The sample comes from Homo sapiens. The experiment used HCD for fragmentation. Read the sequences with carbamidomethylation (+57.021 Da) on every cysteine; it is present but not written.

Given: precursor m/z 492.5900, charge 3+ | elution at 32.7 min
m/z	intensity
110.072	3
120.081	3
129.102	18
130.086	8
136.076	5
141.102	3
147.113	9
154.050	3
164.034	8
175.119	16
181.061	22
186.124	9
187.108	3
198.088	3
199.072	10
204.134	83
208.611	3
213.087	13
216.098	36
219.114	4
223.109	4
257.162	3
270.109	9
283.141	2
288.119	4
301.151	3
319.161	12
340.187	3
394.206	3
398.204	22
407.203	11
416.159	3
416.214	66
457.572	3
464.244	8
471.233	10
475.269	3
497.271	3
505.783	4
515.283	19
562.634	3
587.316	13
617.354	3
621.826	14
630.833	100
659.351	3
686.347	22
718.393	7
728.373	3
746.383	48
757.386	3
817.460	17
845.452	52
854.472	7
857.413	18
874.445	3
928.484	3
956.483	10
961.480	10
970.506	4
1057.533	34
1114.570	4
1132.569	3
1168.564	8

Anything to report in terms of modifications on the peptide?
No modifications to list.

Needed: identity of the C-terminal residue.
The residue is lysine (K).

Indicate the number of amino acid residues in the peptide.
Residue count: 13.

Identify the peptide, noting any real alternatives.
- SQSYRPLEVPDGK: 99%

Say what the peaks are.
ion	m/z
y1+	147.113
y2+	204.134
y3+	319.161
y4+	416.214
y4++	208.611
y5+	515.283
y9++	505.783
y10++	587.316
y11++	630.833
b2+	216.098
b8+	961.480
y1-H2O+	129.102
y1-NH3+	130.086
y2-H2O+	186.124
y2-NH3+	187.108
y3-H2O+	301.151
y4-H2O+	398.204
y5-H2O+	497.271
y11-H2O++	621.826
y12-NH3++	686.347
b2-H2O+	198.088
b2-NH3+	199.072
int. PD	213.087
int. PDG	270.109
int. PLE	340.187
int. SYR	407.203
Imm-Y	136.076

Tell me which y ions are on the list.
y1, y2, y3, y4, y5, y9, y10 and y11.

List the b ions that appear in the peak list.
b2 and b8.

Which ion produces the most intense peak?
mz=630.833; ion=y11++; description=the last 11 residues (SYRPLEVPDGK), charge 2+

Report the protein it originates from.
Stabilizer of axonemal microtubules 4 (SAXO4, Q7Z5V6), residues 88 to 100.